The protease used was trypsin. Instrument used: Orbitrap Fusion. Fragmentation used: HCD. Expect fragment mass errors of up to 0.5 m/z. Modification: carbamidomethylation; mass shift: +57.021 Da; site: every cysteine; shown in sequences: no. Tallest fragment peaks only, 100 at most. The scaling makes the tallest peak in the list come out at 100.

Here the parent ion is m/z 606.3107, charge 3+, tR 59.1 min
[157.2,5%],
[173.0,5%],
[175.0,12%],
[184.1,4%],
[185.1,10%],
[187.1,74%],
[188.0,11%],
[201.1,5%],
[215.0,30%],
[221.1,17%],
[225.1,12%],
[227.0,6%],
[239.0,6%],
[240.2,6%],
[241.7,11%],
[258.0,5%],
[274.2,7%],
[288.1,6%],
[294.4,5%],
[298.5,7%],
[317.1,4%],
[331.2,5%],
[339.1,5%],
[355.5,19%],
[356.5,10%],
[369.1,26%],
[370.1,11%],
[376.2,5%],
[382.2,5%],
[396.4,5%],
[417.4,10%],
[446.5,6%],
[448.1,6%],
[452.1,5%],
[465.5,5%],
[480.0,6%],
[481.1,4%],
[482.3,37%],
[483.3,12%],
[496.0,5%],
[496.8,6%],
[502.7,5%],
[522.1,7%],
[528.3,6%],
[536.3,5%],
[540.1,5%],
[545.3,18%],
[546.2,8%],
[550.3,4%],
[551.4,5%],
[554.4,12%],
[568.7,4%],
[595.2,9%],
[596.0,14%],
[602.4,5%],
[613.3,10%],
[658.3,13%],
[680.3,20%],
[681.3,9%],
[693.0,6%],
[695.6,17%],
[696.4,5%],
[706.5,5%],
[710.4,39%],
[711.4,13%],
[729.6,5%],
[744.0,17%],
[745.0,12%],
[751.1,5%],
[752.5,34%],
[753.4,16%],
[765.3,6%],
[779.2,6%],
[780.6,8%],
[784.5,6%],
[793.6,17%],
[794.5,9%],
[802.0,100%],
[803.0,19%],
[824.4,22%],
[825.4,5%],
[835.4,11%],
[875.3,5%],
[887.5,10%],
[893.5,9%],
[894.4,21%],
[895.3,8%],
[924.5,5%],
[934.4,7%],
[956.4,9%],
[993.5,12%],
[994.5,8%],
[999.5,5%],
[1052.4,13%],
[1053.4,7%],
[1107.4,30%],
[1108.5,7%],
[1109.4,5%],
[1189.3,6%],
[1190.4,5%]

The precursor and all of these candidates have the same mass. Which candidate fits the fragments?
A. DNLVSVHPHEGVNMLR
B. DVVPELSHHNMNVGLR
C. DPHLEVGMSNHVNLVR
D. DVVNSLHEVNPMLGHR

D - DVVNSLHEVNPMLGHR.

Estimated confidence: 99%
Annotation:
y1: 175.0
y3: 369.1
y3(2+): 185.1
y4: 482.3
y4(2+): 241.7
y5: 613.3
y6: 710.4
y7: 824.4
y9: 1052.4
y12(2+): 695.6
y13(2+): 752.5
y14(2+): 802.0
b2: 215.0
b7: 765.3
b8: 894.4
b9: 993.5
b10: 1107.4
b10(2+): 554.4
b10-H2O(2+): 545.3
a2: 187.1
y10(2+) or y5-H2O: 595.2
y4 isotope: 483.3
y6 isotope: 711.4
y7 isotope: 825.4
b8 isotope: 895.3
b9 isotope: 994.5
y9 isotope: 1053.4
b10 isotope: 1108.5